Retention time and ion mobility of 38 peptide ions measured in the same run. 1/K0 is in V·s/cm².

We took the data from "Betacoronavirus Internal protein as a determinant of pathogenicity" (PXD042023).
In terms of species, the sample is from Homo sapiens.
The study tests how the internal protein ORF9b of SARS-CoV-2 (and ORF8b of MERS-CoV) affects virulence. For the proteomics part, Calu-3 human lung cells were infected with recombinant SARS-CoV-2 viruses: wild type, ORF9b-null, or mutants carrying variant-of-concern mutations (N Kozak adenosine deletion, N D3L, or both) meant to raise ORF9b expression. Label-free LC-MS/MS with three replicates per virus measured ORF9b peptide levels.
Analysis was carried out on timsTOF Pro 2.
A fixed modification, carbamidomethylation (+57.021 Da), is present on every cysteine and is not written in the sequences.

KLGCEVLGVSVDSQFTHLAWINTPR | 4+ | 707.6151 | 46.3 min | 0.970
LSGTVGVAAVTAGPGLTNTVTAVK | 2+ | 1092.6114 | 41.4 min | 1.248
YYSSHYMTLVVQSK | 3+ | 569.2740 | 30.7 min | 0.857
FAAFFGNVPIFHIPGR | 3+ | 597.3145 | 50.9 min | 0.795
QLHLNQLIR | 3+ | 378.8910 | 28.8 min | 0.710
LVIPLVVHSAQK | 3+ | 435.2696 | 34.8 min | 0.796
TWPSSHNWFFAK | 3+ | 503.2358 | 38.8 min | 0.832
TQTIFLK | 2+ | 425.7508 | 25.5 min | 0.783
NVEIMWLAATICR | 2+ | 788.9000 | 50.7 min | 1.116
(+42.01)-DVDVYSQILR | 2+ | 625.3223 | 33.4 min | 0.958
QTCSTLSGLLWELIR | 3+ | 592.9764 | 55.8 min | 0.878
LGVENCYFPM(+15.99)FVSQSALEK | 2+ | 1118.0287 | 46.1 min | 1.258
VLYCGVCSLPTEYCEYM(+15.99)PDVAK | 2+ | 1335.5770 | 42.3 min | 1.314
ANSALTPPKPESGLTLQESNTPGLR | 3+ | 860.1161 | 35.7 min | 0.978
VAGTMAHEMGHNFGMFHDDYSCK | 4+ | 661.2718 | 29.8 min | 0.900
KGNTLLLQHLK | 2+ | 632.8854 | 19.0 min | 0.933
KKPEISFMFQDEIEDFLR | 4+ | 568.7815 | 50.5 min | 0.802
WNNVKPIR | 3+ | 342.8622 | 14.7 min | 0.727
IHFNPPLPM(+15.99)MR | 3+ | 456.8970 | 35.8 min | 0.736
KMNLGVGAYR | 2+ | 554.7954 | 20.2 min | 0.857
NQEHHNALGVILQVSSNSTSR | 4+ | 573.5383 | 31.8 min | 0.884
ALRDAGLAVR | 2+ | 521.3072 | 29.4 min | 0.884
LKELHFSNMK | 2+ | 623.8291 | 18.2 min | 0.921
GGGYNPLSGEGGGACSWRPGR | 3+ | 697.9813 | 30.6 min | 0.860
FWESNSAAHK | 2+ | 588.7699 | 12.5 min | 0.903
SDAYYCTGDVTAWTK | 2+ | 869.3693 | 36.3 min | 1.077
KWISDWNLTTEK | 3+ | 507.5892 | 35.7 min | 0.724
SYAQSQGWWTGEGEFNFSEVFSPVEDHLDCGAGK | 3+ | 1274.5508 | 52.7 min | 1.119
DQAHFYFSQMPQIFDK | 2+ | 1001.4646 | 46.4 min | 1.166
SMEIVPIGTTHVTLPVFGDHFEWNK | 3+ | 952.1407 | 49.6 min | 1.158
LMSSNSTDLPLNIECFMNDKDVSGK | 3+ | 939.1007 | 46.9 min | 1.008
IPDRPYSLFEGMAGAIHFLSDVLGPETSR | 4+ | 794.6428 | 57.9 min | 0.907
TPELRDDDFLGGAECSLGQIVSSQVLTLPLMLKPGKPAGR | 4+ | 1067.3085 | 54.4 min | 1.177
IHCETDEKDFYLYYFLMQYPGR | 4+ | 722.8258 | 49.6 min | 0.876
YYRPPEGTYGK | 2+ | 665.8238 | 16.1 min | 0.945
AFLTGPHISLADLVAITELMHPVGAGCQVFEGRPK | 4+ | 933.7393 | 53.6 min | 1.081
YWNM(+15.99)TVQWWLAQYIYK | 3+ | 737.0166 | 54.7 min | 0.941
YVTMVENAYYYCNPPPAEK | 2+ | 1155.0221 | 37.3 min | 1.237